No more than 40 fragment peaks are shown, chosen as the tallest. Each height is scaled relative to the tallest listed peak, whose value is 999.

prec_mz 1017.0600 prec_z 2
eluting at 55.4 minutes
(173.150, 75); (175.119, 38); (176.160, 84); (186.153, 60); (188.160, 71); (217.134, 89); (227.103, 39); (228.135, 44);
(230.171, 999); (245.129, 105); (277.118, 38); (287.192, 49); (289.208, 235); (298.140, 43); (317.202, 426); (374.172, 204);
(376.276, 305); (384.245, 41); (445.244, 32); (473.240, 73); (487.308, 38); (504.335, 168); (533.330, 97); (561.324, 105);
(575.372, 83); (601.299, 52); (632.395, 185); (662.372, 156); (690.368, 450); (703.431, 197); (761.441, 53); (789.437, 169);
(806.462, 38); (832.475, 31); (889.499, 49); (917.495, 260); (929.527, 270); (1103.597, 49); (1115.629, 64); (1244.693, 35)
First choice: [+229.1629]-SPFEVQVSPEAGAQK[+229.1629] isolated at M+1 - 0.90
Intensity explained: 91%
Protein: Filamin-C (Flnc, Q8VHX6)
Marked peaks: y1+ at 376.276, y2+ at 504.335, y3+ at 575.372, y4+ at 632.395, y5+ at 703.431, y6+ at 832.475, y7+ at 929.527, y9+ at 1115.629, b1+ at 317.202, b3+ at 561.324, b4+ at 690.368, b5+ at 789.437, b6+ at 917.495, b8+ at 1103.597, y2-NH3+ at 487.308, a1+ at 289.208, a3+ at 533.330, a4+ at 662.372, a5+ at 761.441, a6+ at 889.499, int. PF-CO at 217.134, int. PE at 227.103, int. VQ at 228.135, int. PF at 245.129, int. FE at 277.118, int. PEA at 298.140, int. PFE at 374.172, int. PFEV at 473.240, int. PFEVQ at 601.299, whole tag at 230.171

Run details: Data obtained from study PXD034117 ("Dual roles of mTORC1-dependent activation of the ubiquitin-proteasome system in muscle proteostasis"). The sample analysed here came from Mus musculus. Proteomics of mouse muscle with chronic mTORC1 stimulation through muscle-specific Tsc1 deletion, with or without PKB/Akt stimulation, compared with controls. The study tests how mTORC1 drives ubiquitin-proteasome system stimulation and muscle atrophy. Recorded for this sample: material: skeletal muscle. Proteins were proteolysed with trypsin. Acquisition was done on Q Exactive HF.